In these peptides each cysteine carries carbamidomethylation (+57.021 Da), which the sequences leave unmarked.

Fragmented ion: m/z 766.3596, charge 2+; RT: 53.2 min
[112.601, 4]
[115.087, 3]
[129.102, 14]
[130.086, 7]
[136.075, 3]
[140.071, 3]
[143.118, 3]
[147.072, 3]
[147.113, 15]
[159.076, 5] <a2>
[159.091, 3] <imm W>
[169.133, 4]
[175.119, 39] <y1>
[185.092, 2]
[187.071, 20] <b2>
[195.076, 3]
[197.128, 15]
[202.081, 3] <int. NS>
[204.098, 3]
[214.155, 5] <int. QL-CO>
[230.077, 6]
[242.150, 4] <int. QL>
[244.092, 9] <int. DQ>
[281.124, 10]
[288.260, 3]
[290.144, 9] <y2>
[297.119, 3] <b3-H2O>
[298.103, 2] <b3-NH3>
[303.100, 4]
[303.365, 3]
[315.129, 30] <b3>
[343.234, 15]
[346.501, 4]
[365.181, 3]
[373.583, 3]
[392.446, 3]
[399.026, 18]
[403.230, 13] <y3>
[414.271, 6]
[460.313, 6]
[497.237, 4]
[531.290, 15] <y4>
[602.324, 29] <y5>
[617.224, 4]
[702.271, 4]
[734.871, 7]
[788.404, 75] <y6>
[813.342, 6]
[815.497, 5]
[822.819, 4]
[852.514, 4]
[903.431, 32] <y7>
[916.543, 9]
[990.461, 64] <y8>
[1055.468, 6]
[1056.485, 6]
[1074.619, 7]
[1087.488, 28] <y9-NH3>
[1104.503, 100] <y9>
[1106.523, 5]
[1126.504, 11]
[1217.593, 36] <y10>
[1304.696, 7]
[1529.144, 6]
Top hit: ADQLNSDWAQLDR (prob. 0.99)
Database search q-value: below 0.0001
Order taken from the database: A1-D2

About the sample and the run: The sample material stems from Schistosoma mansoni. Sample details: material: esophageal fragment of adult worm; time: adult, 45 days after mouse infection. Proteolysis was carried out with trypsin. Acquired on Q Exactive HF.